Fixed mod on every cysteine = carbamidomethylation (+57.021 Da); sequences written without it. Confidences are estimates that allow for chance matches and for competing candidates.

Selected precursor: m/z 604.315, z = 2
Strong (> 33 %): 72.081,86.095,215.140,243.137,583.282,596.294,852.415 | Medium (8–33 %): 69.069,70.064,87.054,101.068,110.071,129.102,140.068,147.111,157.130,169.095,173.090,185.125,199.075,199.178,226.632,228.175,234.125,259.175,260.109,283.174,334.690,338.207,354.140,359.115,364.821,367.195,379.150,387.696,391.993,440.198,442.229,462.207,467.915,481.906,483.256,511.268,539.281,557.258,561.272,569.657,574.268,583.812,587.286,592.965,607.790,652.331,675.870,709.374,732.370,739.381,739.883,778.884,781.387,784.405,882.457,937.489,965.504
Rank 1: EILAEDGIGYK
Confidence: 0.99
Modifications: none; Molecular formula: C54H86N12O19; Monoisotopic mass: 1206.6132 Da; Bonds covered: 6 of 10; Species: Haloferax mediterranei; Residues whose order the peaks leave open: E1-I2, D6-I8, G9-Y10
Annotated peaks: 86.095 is immonium L/I, 215.140 is a_2, 852.415 is y_8, 243.137 is b_2, 965.504 is y_9, 652.331 is y_6, 338.207 is b_3-18, 483.256 is y_9^2, 147.111 is y_1, 367.195 is y_3, 781.387 is y_7, 129.102 is y_1-18

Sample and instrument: In terms of species, the sample is from Haloferax mediterranei ATCC 33500. Recorded for this sample: strain: R-4 (ATCC 33500); material: membrane fraction (detergent micelles); genotype: wild type; treatment: anaerobic with 50 mM nitrate (denitrifying); time: 6 days anaerobic incubation; medium: 20% salt water with 0.5% yeast extract; extract: Triton X-100 solubilised membrane proteins; method: reversed-phase peptide LC, positive ESI QTOF, Auto MS/MS. Digestion of the proteins employed trypsin. Precursors were fragmented using CID.